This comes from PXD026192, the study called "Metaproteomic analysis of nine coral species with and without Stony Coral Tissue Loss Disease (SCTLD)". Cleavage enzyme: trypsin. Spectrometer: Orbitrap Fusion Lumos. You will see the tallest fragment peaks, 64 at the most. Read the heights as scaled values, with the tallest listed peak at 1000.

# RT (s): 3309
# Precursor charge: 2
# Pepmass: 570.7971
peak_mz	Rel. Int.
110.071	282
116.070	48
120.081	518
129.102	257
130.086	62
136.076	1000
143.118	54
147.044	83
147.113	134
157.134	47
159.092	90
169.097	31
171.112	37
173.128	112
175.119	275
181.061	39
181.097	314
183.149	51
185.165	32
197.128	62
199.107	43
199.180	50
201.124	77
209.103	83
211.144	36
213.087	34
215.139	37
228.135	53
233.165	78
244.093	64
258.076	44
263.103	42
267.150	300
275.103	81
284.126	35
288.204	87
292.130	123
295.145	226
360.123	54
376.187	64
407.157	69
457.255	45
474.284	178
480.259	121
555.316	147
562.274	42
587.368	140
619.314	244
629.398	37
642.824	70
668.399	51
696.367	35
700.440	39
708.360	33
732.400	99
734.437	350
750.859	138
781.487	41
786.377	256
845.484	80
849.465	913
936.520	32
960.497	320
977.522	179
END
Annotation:
y1 +R: 175.119
y2 +L: 288.204
y3 +W: 474.284
y4 +L: 587.368
y5 +F: 734.437
y6 +D: 849.465
y7 +Q: 977.522
b2 +YQ: 292.130
b3 +D: 407.157
y3-NH3: 457.255
y7-NH3: 960.497
y7-H2O^2: 480.259
b2-NH3: 275.103
internal QD: 244.093
internal DF: 263.103
internal DFL: 376.187
Imm-F: 120.081
Imm-Y: 136.076
Imm-W: 159.092
Rank 1: YQDFLWLR
Probability: 99%
Elemental formula: C56H77N13O13
Mass error: +2.9 ppm
Intensity explained: 53%
Bond coverage: 7 of 7
Precursor neutral mass: 1139.580 Da
Order not fixed by the main ion series: none